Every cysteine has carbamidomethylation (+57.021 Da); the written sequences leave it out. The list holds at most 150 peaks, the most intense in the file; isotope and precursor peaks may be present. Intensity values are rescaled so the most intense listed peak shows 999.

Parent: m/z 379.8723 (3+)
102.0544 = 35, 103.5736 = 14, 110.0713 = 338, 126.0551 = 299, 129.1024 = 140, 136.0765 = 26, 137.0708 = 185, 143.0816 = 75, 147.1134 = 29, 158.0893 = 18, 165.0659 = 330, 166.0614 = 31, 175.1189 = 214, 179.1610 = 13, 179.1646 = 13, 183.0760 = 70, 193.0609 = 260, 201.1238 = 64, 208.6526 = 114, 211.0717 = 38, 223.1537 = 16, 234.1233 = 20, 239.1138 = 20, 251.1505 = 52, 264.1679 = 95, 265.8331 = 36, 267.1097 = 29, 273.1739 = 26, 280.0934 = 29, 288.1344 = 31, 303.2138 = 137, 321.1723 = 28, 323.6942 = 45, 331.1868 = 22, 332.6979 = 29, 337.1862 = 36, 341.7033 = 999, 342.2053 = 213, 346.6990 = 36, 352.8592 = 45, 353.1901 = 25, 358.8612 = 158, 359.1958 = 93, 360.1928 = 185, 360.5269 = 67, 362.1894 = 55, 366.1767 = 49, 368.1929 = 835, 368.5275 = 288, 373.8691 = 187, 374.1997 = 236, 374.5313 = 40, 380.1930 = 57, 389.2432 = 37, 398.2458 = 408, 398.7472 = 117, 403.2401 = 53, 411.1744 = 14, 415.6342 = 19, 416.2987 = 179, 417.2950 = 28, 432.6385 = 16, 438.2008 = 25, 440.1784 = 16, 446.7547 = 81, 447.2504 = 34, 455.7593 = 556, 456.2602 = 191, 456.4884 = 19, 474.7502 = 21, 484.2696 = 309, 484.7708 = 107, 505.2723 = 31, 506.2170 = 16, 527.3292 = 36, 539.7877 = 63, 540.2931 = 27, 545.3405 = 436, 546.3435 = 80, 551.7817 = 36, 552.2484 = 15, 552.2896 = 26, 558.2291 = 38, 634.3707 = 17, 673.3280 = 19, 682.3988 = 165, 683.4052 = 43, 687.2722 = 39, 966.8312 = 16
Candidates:
#1 [+42.0106]-QGDIHELKR (confident, 99%)
Modified residues: acetylation on the N-terminus; Theoretical neutral mass: 1136.5938 Da; Intensity explained: 60%; Bond coverage: 8 of 8; Taxon: Homo sapiens
Explained peaks: 102.05 is E immonium; 110.07 is H immonium; 143.08 is a1; 175.12 is y1; 208.65 is y3^2; 211.07 is b2-NH3; 223.15 is int. IH-CO; 239.11 is int. HE-CO; 251.15 is int. IH; 264.17 is y4-H2O^2; 265.83 is y6^3; 267.11 is int. HE; 273.17 is y4^2; 288.13 is b5-H2O^2; 303.21 is y2; 332.70 is y5-H2O^2; 341.70 is y5^2; 342.21 is y5^2 13C; 366.18 is int. DIH; 373.87 is prec-H2O^3; 374.20 is prec-NH3^3; 374.53 is prec-NH3^3 13C; 380.19 is int. IHE; 389.24 is y6-H2O^2; 398.25 is y6^2; 398.75 is y6^2 13C; 416.30 is y3; 438.20 is b4-H2O; 446.75 is y7-H2O^2; 447.25 is y7-NH3^2; 455.76 is y7^2; 456.26 is y7^2 13C; 484.27 is y8^2; 484.77 is y8^2 13C; 527.33 is y4-H2O; 545.34 is y4; 546.34 is y4 13C; 682.40 is y5; 683.41 is y5 13C

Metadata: Organism: Homo sapiens. Digested with trypsin. Method used for fragmentation: HCD.